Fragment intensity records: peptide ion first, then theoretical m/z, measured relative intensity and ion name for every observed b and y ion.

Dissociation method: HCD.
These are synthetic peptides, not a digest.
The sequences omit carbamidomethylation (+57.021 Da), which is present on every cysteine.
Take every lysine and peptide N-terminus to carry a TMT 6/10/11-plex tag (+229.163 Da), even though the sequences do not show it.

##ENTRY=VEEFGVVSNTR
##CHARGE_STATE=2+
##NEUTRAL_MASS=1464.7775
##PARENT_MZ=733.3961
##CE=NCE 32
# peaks
    x:175.1190 | intensity:48.0 | label:y1+
    x:276.1666 | intensity:13.0 | label:y2+
    x:329.2386 | intensity:73.0 | label:b1+
    x:390.2096 | intensity:6.0 | label:y3+
    x:458.2812 | intensity:52.0 | label:b2+
    x:477.2416 | intensity:17.0 | label:y4+
    x:576.3100 | intensity:17.0 | label:y5+
    x:587.3238 | intensity:58.0 | label:b3+
    x:675.3784 | intensity:8.0 | label:y6+
    x:732.3999 | intensity:37.0 | label:y7+
    x:734.3922 | intensity:31.0 | label:b4+
    x:791.4137 | intensity:71.0 | label:b5+
    x:879.4683 | intensity:63.0 | label:y8+
    x:890.4821 | intensity:100.0 | label:b6+
    x:989.5505 | intensity:60.0 | label:b7+
    x:1008.5109 | intensity:53.0 | label:y9+
    x:1076.5825 | intensity:18.0 | label:b8+
    x:1137.5535 | intensity:96.0 | label:y10+
    x:1190.6255 | intensity:12.0 | label:b9+
    x:1291.6731 | intensity:22.0 | label:b10+
$$$$

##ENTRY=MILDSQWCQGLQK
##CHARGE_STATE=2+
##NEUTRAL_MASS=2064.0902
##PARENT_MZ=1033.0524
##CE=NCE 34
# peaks
    x:361.2107 | intensity:83.0 | label:b1+
    x:376.2757 | intensity:60.0 | label:y1+
    x:474.2948 | intensity:79.0 | label:b2+
    x:504.3343 | intensity:44.0 | label:y2+
    x:587.3788 | intensity:29.0 | label:b3+
    x:617.4184 | intensity:16.0 | label:y3+
    x:674.4398 | intensity:42.0 | label:y4+
    x:702.4058 | intensity:100.0 | label:b4+
    x:789.4378 | intensity:21.0 | label:b5+
    x:917.4964 | intensity:37.0 | label:b6+
    x:962.5291 | intensity:44.0 | label:y6+
    x:1103.5757 | intensity:8.0 | label:b7+
    x:1148.6084 | intensity:39.0 | label:y7+
    x:1363.6990 | intensity:32.0 | label:y9+
    x:1478.7260 | intensity:15.0 | label:y10+
    x:1591.8099 | intensity:8.0 | label:y11+
$$$$

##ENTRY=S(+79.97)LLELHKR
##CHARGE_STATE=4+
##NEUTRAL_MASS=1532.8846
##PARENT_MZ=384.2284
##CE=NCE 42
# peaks
    x:175.1190 | intensity:100.0 | label:y1+
    x:223.8168 | intensity:7.0 | label:y3+++
    x:266.6920 | intensity:15.0 | label:y2++
    x:335.2215 | intensity:37.0 | label:y3++
    x:391.7635 | intensity:54.0 | label:y4++
    x:397.1686 | intensity:48.0 | label:b1+
    x:456.2849 | intensity:71.0 | label:y5++
    x:512.8269 | intensity:10.0 | label:y6++
    x:623.3367 | intensity:3.0 | label:b3+
$$$$

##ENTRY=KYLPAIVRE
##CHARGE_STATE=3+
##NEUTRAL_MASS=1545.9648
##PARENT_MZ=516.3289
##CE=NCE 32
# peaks
    x:148.0604 | intensity:3.8 | label:y1+
    x:294.2177 | intensity:11.4 | label:b1++
    x:304.1616 | intensity:2.5 | label:y2+
    x:342.7056 | intensity:5.1 | label:y6++
    x:375.7494 | intensity:35.4 | label:b2++
    x:403.2299 | intensity:2.5 | label:y3+
    x:432.2914 | intensity:89.9 | label:b3++
    x:572.8784 | intensity:46.8 | label:b6++
    x:587.3511 | intensity:6.3 | label:y5+
    x:622.4125 | intensity:25.3 | label:b7++
    x:684.4039 | intensity:100.0 | label:y6+
    x:750.4915 | intensity:3.8 | label:b2+
    x:797.4880 | intensity:7.6 | label:y7+
    x:863.5755 | intensity:3.8 | label:b3+
    x:960.5513 | intensity:12.7 | label:y8+
$$$$